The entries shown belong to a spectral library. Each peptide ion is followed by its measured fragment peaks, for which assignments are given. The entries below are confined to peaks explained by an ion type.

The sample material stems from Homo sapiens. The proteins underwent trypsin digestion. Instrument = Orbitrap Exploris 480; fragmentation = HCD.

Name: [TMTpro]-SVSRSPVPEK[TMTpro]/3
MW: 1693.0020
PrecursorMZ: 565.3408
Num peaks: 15
305.214 100 cleaved tag
339.210 6 y3++
367.727 6 b4++
392.246 4 b1
411.242 3 b5++
451.319 8 y1
509.303 4 b7++
580.360 3 y2
622.351 4 b9++
677.414 22 y3
804.452 7 b5-NH3
873.535 3 y5
989.602 3 a7
1000.573 3 b7-NH3
1017.599 5 b7
Confidence in the match: high, 99%

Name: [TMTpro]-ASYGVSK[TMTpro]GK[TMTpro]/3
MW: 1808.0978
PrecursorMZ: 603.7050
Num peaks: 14
305.214 44 cleaved tag
376.251 77 b1
463.283 37 b2
508.341 73 y2
514.341 55 y4++
592.385 41 y6++
597.703 39 precursor-H2O+++
626.347 29 b3
651.389 49 b7++
673.918 33 y7++
683.368 32 b4
717.433 100 y8++
782.436 48 b5
1027.675 32 y4
Confidence in the match: high, 99%

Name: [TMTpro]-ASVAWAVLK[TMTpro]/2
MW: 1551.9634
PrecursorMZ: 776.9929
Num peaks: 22
305.213 52 cleaved tag
348.255 20 a1
376.250 51 b1
451.317 77 y1
463.281 41 b2
534.354 18 a3
544.338 13 b3-H2O
562.349 58 b3
564.401 79 y2
633.386 100 b4
663.469 53 y3
734.505 55 y4
767.979 11 precursor-H2O++
791.467 14 a5
819.463 63 b5
890.500 96 b6
920.584 46 y5
989.568 84 b7
991.621 49 y6
1090.687 11 y7
1102.653 39 b8
1177.718 24 y8
Confidence in the match: high, 99%

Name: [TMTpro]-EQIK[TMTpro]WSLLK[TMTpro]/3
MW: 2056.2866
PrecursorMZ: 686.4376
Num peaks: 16
305.213 26 cleaved tag
434.256 28 b1
451.319 44 y1
554.353 26 b4++
562.314 15 b2
564.402 32 y2
647.395 27 b5++
675.397 20 b3
677.485 17 y3
690.907 25 b6++
691.952 13 y6++
747.450 34 b7++
764.518 32 y4
803.992 27 b8++
812.523 14 y8++
950.588 100 y5
Confidence in the match: high, 99%

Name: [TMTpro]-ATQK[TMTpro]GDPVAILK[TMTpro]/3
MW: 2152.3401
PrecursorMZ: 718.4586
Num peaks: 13
305.214 22 cleaved tag
348.256 12 a1
376.251 9 b1
451.319 42 y1
564.403 30 y2
605.357 100 b3
677.485 10 y3
703.419 7 b8++
738.936 12 b9++
748.522 22 y4
944.644 42 y6
1209.706 7 b6
1210.707 8 b6 M+1
Confidence in the match: fairly high, 90%